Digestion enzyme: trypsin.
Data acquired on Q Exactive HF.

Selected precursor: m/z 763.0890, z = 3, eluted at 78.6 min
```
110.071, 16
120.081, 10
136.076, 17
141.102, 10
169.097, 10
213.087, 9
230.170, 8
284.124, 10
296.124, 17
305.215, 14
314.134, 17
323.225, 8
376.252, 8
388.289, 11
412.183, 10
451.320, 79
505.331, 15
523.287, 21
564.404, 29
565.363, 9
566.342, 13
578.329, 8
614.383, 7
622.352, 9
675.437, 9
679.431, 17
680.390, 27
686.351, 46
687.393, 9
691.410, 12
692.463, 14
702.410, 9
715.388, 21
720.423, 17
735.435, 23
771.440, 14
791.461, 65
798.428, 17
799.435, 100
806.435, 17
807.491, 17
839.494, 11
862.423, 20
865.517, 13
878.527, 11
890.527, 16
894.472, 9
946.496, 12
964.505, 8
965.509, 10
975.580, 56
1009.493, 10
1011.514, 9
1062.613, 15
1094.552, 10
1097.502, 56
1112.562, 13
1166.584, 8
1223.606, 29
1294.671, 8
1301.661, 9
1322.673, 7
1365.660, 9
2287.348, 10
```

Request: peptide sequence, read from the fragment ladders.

For the precursor at m/z 763.0890 in charge state 3+, the neutral mass is 2286.245 Da.

y series | from C-terminus | start H2O + H+ (19.018):
y1 451.320: +432.302 = K(+304.21)
y2 564.404: +113.084 = L/I
y3 692.463: +128.059 = Q
y4 807.491: +115.028 = D
y5 878.527: +71.036 = A
y6 975.580: +97.053 = P
y7 1062.613: +87.033 = S
From the last y ion to the whole peptide (MH+): 1224.64 = a gap, not read here

b series, read from the N-terminus, beginning at a proton (1.007):
b1 376.252: +375.245 = A with the terminal +304.21
b2 523.287: +147.035 = M(+15.99)
b3 686.351: +163.064 = Y
b4 799.435: +113.084 = L/I
b6 1011.514: +212.079 = a gap, perhaps D + P
b7 1112.562: +101.048 = T

The complement of y 1062.613 lies 113.08 from b 1112.562: L/I

These steps get as far as [+304.2071]-AM[+15.9949]YL[gap 212.079]TLSPADQLK[+304.2071], leaving the gaps open. Any L could be I.

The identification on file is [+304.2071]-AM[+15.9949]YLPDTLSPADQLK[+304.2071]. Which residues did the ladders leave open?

Gap 212.079 -> PD (212.080)
Its calculated mass is 2286.243 Da, and the precursor gives 2286.245.

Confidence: 0.99
Annotated peaks: 799.435: b4 | 451.320: y1 | 975.580: y6 | 686.351: b3 | 564.404: y2 | 735.435: b4-64 | 523.287: b2 | 296.124: internal PDT-18 | 136.076: immonium Y | 807.491: y4 | 314.134: internal PDT | 1062.613: y7 | 771.440: a4 | 305.215: tag ion | 692.463: y3 | 1112.562: b7 | 878.527: y5 | 284.124: internal PAD | 169.097: internal PA | 412.183: internal PADQ | 141.102: internal PA-28 | 1094.552: b7-18 | 1011.514: b6 | 213.087: internal PD | 675.437: y3-17 | 622.352: b3-64 | 1294.671: b9-18 | 376.252: b1
Probably co-isolated: [+304.2071]-SLWDSASGGGVVAIDNK[+304.2071] [z=3] - 505.331: b2 | 565.363: y2 | 680.390: y3 | 691.410: b3 | 806.435: b4 | 964.505: b6